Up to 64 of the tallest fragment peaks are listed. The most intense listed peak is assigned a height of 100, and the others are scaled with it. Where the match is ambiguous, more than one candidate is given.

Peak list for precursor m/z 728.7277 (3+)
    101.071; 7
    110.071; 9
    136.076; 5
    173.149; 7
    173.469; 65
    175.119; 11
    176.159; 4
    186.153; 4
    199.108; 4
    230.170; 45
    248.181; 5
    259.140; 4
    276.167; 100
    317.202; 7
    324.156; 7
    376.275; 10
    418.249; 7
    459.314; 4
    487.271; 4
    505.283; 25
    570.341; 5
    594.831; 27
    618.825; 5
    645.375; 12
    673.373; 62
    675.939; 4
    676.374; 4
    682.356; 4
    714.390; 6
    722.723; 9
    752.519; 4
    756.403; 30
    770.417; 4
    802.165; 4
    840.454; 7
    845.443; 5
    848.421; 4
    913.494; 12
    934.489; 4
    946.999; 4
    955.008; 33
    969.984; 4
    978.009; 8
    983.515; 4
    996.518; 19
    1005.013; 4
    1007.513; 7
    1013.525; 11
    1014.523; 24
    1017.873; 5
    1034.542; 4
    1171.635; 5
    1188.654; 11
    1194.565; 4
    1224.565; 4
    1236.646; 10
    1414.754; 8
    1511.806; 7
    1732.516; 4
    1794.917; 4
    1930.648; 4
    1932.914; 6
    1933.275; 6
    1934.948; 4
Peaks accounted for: 101.071 is imm(Q); 175.119 is y1; 230.170 is intact tag; 259.140 is y2-NH3; 276.167 is y2; 317.202 is b1; 324.156 is internal-PPE; 418.249 is b2; 459.314 is internal-K(tmt)T; 487.271 is b3-H2O; 505.283 is b3; 594.831 is y8++; 645.375 is a5; 673.373 is b5; 722.723 is precursor-H2O+++; 756.403 is y11++; 770.417 is b6; 840.454 is y13++; 913.494 is internal-PGK(tmt)TQD(cam); 934.489 is y15++; 955.008 is b14++; 996.518 is b8; 1171.635 is y8-NH3; 1188.654 is y8; 1414.754 is y10; 1511.806 is y11
Best hit: (tmt)-STSPAPPEPGK(tmt)TQD(cam)TR
P(correct): 70%
Other possibilities: anything else [30%]
Neutral mass: 2183.161 Da

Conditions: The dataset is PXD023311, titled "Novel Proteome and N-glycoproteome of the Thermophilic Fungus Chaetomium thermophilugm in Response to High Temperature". Sample: Thermochaetoides thermophila. Experimental condition: strain: CGMCC 3.17990; material: mycelium; medium: CCM medium; time: 3 days growth; temperature: 30, 50 and 55 °C mixed in one TMT set; fraction: 1. Proteins were subjected to digestion with trypsin. Instrument used: Q Exactive Plus. Fragmentation used: HCD.